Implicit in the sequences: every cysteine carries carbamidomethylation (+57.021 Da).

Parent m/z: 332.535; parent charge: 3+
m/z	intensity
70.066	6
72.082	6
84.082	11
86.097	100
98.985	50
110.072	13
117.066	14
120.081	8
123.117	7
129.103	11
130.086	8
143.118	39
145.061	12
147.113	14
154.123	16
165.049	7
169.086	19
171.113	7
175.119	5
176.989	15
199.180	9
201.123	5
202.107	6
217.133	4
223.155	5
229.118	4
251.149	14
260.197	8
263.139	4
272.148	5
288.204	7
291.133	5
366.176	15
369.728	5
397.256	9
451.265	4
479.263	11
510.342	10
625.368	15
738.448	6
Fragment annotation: imm. L/I = 86.097, int(GL-CO) = 143.118, int(DIH) = 366.176, y5 = 625.368, int(IH) = 251.149, a2 = 117.066, y1 = 147.113, imm. H = 110.072, b2 = 145.061, y1-H2O = 129.103, imm. K-NH3 = 84.082, int(LDIH) = 479.263, y4 = 510.342, y3 = 397.256, y1-NH3 = 130.086, y2 = 260.197, int(GL) = 171.113, y6 = 738.448, int(IH-CO) = 223.155, int(LD-CO) = 201.123, y6^2 = 369.728, int(LD) = 229.118
Peptide matches:
1. SGLLDIHLK, near certain, 99%
PTMs: none | Theoretical neutral mass: 994.5811 Da | Cleavages seen: 7 of 8 | Protein match: Chondroitin sulfate proteoglycan 4 (cpg-24, Q8WSN8) | Observed mass: 994.583 Da | Cleavage: one end was not made by the enzyme | Order not fixed by the main ion series: S1-G2

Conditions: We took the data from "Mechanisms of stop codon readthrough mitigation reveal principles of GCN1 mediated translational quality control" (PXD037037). Organisms in this study: Caenorhabditis elegans and Homo sapiens. Protease for the digest: trypsin. The fragmentation method was HCD, and the measurements were made on Q Exactive HF.